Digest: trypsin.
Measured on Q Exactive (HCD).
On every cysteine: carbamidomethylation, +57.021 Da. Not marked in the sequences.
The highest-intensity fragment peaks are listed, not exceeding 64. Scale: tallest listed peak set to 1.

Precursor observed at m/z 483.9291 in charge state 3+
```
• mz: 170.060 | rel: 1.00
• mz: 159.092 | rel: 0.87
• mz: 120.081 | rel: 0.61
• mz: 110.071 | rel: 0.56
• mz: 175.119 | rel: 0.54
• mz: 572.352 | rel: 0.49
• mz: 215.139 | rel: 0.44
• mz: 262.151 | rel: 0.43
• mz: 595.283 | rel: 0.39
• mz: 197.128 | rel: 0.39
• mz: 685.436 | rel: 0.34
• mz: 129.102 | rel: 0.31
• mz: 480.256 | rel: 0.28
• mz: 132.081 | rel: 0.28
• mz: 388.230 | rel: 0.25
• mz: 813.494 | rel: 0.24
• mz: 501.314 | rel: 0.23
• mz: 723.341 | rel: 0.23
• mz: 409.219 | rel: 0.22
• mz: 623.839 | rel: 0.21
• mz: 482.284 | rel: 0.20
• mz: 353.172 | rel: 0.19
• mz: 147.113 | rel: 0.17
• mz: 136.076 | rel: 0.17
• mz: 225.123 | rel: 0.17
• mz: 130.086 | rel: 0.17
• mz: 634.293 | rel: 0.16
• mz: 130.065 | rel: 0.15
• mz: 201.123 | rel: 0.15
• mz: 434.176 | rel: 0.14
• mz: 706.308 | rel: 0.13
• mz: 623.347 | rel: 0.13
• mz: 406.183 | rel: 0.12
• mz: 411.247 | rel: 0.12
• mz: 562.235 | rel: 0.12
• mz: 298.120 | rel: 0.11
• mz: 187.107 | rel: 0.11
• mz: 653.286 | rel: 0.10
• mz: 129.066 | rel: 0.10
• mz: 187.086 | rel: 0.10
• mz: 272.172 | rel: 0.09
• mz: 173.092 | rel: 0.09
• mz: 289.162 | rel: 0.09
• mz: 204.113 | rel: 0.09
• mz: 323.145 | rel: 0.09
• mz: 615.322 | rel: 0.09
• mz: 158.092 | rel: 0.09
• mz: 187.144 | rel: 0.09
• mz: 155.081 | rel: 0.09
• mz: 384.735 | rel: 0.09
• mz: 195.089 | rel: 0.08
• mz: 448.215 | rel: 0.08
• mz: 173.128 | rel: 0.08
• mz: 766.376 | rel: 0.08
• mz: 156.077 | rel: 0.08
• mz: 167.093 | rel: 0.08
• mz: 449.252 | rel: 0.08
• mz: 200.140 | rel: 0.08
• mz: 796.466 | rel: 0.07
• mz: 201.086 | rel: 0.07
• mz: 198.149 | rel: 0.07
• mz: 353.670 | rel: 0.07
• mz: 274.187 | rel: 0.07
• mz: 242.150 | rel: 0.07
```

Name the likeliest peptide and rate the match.
WQQGHQLAIVNR (confidence 99%)

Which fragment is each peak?
y1 +R = 175.119, y2 +N = 289.162, y3 +V = 388.230, y4 +I = 501.314, y5 +A = 572.352, y6 +L = 685.436, y7 +Q = 813.494, y1-NH3 = 158.092, y7-NH3 = 796.466, y11-NH3^2 = 623.839, b2-NH3 = 298.120, int. QGH = 323.145, immonium H = 110.071, immonium W = 159.092

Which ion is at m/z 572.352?
The signal at m/z 572.352 is annotated y5: the last 5 residues (AIVNR), charge 1+.

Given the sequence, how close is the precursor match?
Using the theoretical m/z of 483.9285, one obtains an error of +1.2 ppm.

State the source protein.
Mitochondrial ribonuclease P catalytic subunit (PRORP, O15091), residues 520 to 531.

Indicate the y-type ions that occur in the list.
y1, y2, y3, y4, y5, y6 and y7.